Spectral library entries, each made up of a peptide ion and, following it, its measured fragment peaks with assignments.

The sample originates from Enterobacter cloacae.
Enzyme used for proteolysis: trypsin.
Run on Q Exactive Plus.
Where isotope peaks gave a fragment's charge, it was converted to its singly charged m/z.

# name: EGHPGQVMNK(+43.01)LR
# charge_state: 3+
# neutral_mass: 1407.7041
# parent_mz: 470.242
#mass;I;Annotation
101.072;9;Q immonium
104.053;49;M immonium
110.072;43;H immonium
127.087;14;
129.103;21;
136.076;26;
147.113;9;
175.119;45;y1
244.166;11;
274.188;11;
283.140;17;int. PGQ
288.204;24;y2
306.120;18;b3-H2O
324.131;24;b3
373.256;21;
382.211;8;int. PGQV
442.278;8;y3-NH3
459.305;14;y3
460.195;12;b5-H2O
477.221;17;
478.206;10;b5
488.281;13;
530.342;44;
539.296;11;
556.322;38;y4-NH3
560.258;10;
573.348;100;y4
585.336;15;
588.253;38;b6-H2O
606.263;77;b6
642.300;12;
661.385;19;
677.338;25;
687.336;34;
704.388;37;y5
705.324;53;
713.359;8;
715.353;9;
943.409;13;
1014.448;10;
ID confidence: 90%

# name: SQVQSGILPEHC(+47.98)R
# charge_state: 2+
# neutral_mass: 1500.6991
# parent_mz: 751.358
#mass;I;Annotation
105.067;4;
110.072;4;H immonium
111.755;1;
147.813;1;
166.912;1;
175.120;13;y1
181.062;3;
197.129;3;
216.099;35;b2
228.135;5;int. QV
253.572;1;
258.146;1;int. SGI
315.168;10;b3
326.114;7;y2
381.252;1;int. GILP
390.497;2;
422.717;2;
444.672;2;
463.173;15;y3
566.271;10;
567.274;17;
574.204;4;y4-H2O
689.269;100;y5
802.353;30;y6
874.503;2;
972.456;3;y8
1059.475;11;
1501.738;4;
ID confidence: 90%

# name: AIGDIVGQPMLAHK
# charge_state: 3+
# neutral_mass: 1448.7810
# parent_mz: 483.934
#mass;I;Annotation
101.072;10;Q immonium
110.072;28;H immonium
120.081;34;
127.087;18;
129.103;26;y1-H2O
130.087;9;y1-NH3
136.076;16;
143.118;7;
144.113;8;
147.113;13;y1
157.134;100;a2
159.093;9;
175.119;18;
185.129;26;b2
185.165;11;
201.087;10;
209.105;8;int. AH
240.171;20;
242.150;8;b3
257.197;7;
268.168;13;
284.173;14;y2
286.140;37;int. IGD
348.696;8;y6(2+)
359.206;9;
371.194;17;
381.249;9;
456.292;9;
468.299;8;y4
472.289;30;
520.278;8;
550.283;10;int. PMLAH
571.358;29;
585.382;10;
684.442;48;
696.387;69;y6
726.433;7;
881.470;52;y8
949.566;8;
980.538;17;y9
ID confidence: 99%